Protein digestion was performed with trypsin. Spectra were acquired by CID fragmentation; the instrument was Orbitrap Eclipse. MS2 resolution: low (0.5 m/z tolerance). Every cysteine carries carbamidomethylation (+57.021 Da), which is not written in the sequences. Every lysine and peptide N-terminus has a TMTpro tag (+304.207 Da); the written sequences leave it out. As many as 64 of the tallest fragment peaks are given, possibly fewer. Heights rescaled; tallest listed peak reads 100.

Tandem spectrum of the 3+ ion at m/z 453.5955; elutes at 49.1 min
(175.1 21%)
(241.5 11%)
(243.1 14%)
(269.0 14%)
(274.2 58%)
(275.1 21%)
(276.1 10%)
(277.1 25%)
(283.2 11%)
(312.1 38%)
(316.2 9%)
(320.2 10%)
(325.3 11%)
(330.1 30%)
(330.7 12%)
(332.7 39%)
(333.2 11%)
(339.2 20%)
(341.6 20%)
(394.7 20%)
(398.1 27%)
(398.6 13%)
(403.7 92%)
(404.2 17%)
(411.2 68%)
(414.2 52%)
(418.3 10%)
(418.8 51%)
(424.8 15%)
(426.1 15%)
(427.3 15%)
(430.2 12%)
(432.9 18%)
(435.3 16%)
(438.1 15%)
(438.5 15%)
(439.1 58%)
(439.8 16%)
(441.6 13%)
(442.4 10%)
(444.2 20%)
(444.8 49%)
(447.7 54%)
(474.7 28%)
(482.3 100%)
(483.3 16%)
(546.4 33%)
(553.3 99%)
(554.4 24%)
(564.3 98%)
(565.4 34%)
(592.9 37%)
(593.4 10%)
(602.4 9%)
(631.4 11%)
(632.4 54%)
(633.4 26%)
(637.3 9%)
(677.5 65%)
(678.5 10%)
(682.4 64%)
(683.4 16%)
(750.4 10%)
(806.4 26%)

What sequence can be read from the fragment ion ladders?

A neutral mass of 1357.765 Da follows from the precursor at m/z 453.5955 with charge 3+.

With water plus a proton (19.018) as the starting point, the y ladder from the C-terminus reads:
y1 175.1: +156.1 = R
y2 312.1: +137.0 = H
y3 411.2: +99.1 = V
y4 482.3: +71.1 = A
y5 553.3: +71.0 = A
y6 682.4: +129.1 = E
Spacing between the final y ion and MH+: 676.4 = a mass that would fit W + W, after taking off the terminal +304.21

b ladder (N-terminus first), start = proton (1.007):
b ion 564.3: +563.3 = tentatively C(+57.02) + V, or M + Q, after taking off the terminal +304.21, order unknown
b ion 677.5: +113.2 = L/I
b ion 806.4: +128.9 = E

Putting the steps together: [563.3 Da]LEAAVHR. This is not a full sequence. Read L as L or I.

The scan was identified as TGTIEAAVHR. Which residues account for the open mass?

Gap 563.3 -> (+304.21)-TGT (563.324)
Calculated mass 1357.764 Da; observed 1357.765 Da.

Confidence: high, 99%
Assignments: y1 175.1; y2 312.1; y3 411.2; y4 482.3; y5 553.3; y5++ 277.1; y6 682.4; y6++ 341.6; b3 564.3; b4 677.5; b5 806.4; b5++ 403.7; b6++ 439.1; b7++ 474.7; b9++ 592.9; b3-H2O 546.4; a2 435.3; parent-H2O+++ 447.7; y4 isotope 483.3; y5 isotope 554.4; b3 isotope 565.4; b4 isotope 678.5; y6 isotope 683.4